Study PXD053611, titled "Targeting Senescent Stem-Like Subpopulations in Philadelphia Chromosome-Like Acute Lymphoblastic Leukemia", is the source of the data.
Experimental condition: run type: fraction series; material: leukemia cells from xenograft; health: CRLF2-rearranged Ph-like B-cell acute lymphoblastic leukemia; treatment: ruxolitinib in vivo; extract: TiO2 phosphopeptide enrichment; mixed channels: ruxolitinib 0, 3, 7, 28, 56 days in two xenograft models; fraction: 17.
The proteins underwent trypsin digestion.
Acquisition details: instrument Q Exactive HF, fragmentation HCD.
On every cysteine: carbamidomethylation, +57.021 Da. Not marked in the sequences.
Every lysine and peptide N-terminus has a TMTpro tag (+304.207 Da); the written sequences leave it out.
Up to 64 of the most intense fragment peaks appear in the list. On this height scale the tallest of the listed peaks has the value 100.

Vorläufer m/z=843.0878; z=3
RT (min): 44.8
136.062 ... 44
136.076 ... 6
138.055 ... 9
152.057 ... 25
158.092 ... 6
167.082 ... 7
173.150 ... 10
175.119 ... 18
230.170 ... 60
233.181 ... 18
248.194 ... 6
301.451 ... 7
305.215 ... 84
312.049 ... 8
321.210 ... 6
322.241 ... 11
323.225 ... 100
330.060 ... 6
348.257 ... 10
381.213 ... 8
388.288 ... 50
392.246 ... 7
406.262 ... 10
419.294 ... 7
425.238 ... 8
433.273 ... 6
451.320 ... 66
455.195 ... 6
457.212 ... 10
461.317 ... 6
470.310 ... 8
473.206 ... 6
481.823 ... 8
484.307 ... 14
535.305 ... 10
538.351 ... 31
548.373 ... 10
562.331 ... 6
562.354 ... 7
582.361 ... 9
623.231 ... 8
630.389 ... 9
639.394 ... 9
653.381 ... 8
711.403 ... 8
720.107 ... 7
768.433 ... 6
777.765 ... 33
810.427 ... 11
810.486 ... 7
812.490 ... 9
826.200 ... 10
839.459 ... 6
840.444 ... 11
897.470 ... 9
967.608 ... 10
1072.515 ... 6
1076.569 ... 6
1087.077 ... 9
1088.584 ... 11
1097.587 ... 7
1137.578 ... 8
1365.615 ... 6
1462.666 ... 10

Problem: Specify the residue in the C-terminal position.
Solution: Lysine (K)

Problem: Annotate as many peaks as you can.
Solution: y1 at 451.320, y2 at 582.361, y3 at 711.403, y4 at 840.444, b1 at 406.262, b2 at 535.305, b3 at 967.608, b3++ at 484.307, y9-H3PO4 at 1365.615, y10-H3PO4 at 1462.666, p-H3PO4+++ at 810.427, whole tag at 305.215

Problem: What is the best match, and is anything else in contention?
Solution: {"TEKPPES[Phospho]DDEEMK": "99%"}

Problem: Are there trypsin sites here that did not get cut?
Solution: No site was missed.